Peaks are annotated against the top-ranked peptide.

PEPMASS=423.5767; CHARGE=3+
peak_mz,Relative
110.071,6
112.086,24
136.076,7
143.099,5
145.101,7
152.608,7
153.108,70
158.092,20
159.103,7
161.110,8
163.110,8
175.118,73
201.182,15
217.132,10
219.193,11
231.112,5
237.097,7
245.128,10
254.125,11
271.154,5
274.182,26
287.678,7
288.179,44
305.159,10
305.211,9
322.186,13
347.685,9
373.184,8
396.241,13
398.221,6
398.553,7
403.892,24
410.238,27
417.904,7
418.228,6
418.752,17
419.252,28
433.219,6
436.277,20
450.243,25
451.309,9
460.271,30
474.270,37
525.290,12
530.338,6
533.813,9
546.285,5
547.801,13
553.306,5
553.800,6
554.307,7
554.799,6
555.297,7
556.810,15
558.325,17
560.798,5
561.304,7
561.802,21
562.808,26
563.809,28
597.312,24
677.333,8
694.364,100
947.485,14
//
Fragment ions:
112.086 imm R-NH3
158.092 y1-NH3
175.118 y1
217.132 PF-CO internal
245.128 PF internal
288.179 b2²⁺
305.159 y2-NH3
305.211 whole tag
322.186 y2
347.685 y5²⁺
373.184 PFQ internal
410.238 b4²⁺
417.904 parent-NH3³⁺
419.252 b1
433.219 y3-NH3
450.243 y3
474.270 b5²⁺
547.801 b6²⁺
558.325 b2-NH3
597.312 y4
677.333 y5-NH3
694.364 y5
Best hit: [iTRAQ8plex]-NRPFQFR [confident, 99%]
Modified residues: an iTRAQ 8-plex tag on the N-terminus
Elemental formula: C51[13C]7H89N18[15N]O13
Calculated mass: 1267.7092 Da
Share of listed intensity explained: 50%
Bond coverage: 6 of 6
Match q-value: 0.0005
Protein match: peptidylprolyl isomerase (PTTT1_LOCUS54735, A0A8J9SJJ3)
Species: Phaeodactylum tricornutum
Neutral mass: 1267.708 Da

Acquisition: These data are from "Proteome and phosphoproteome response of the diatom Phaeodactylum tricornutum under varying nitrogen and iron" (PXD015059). Sample: Phaeodactylum tricornutum. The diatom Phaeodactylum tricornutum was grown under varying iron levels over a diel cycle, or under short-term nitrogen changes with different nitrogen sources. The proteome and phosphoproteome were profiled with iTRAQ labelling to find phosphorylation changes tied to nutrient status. Sample details: material: cells. enzyme=trypsin. Instrument = LTQ Orbitrap Velos.